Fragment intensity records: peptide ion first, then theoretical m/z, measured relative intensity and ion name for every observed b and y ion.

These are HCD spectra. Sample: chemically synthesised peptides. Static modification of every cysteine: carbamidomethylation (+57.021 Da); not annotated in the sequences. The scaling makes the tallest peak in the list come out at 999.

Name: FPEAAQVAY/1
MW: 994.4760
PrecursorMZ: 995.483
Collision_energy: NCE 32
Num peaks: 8
245.128 340 b2
352.187 90 y3
374.171 589 b3
445.208 659 b4
516.245 719 b5
644.304 999 b6
743.372 480 b7
814.409 170 b8

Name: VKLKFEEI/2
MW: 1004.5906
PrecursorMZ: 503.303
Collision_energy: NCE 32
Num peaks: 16
132.102 410 y1
228.171 290 b2
261.145 100 y2
341.255 90 b3
373.234 30 b6++
390.187 30 y3
437.755 100 b7++
453.768 430 y7++
469.350 50 b4
537.255 70 y4
616.418 50 b5
665.350 340 y5
745.461 90 b6
778.435 999 y6
874.503 280 b7
906.529 330 y7

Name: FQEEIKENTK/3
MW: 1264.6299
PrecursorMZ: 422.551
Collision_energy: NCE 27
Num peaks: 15
147.113 151 y1
248.160 61 y2
276.134 394 b2
310.174 91 y5++
362.203 121 y3
366.716 484 y6++
405.177 91 b3
431.237 91 y7++
491.246 394 y4
495.759 999 y8++
534.219 91 b4
559.788 726 y9++
619.341 454 y5
732.425 182 y6
861.468 91 y7

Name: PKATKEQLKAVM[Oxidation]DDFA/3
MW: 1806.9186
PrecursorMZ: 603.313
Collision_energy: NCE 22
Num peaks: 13
226.155 75 b2
237.123 283 y2
448.764 30 b8++
512.811 30 b9++
526.335 15 b5
597.864 60 b11++
614.213 15 y5
671.382 104 b12++
728.895 89 b13++
786.409 999 b14++
791.893 164 y14++
855.940 30 y15++
859.943 283 b15++

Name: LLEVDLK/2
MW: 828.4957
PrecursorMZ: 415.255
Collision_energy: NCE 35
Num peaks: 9
147.113 470 y1
227.175 260 b2
260.197 999 y2
356.218 30 b3
375.224 400 y3
474.292 280 y4
570.313 20 b5
603.335 689 y5
716.419 440 y6

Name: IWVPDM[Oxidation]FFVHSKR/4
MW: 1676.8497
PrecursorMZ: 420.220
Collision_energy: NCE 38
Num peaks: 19
175.119 569 y1
195.627 20 y3++
264.156 579 y4++
300.171 979 b2
303.214 130 y2
313.690 200 y5++
387.224 220 y6++
390.246 709 y3
399.239 270 b3
427.213 30 y10+++
460.759 140 y7++
496.292 40 b4
527.305 999 y4
534.276 20 y8++
591.790 30 y9++
611.319 30 b5
626.373 789 y5
773.442 320 y6
920.510 150 y7

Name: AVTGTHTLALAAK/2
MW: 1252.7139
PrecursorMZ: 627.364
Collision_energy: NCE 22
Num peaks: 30
147.113 90 y1
171.113 120 b2
218.150 100 y2
272.160 50 b3
289.187 90 y3
329.182 20 b4
402.271 40 y4
412.753 30 y8++
430.230 50 b5
463.277 20 y9++
473.308 40 y5
483.274 30 b10++
491.788 150 y10++
518.793 40 b11++
542.311 999 y11++
554.311 10 b12++
567.289 60 b6
586.392 40 y6
591.846 70 y12++
668.336 30 b7
687.440 80 y7
781.420 20 b8
824.499 130 y8
852.457 40 b9
925.547 40 y9
965.541 60 b10
982.568 70 y10
1036.579 70 b11
1083.616 130 y11
1107.616 70 b12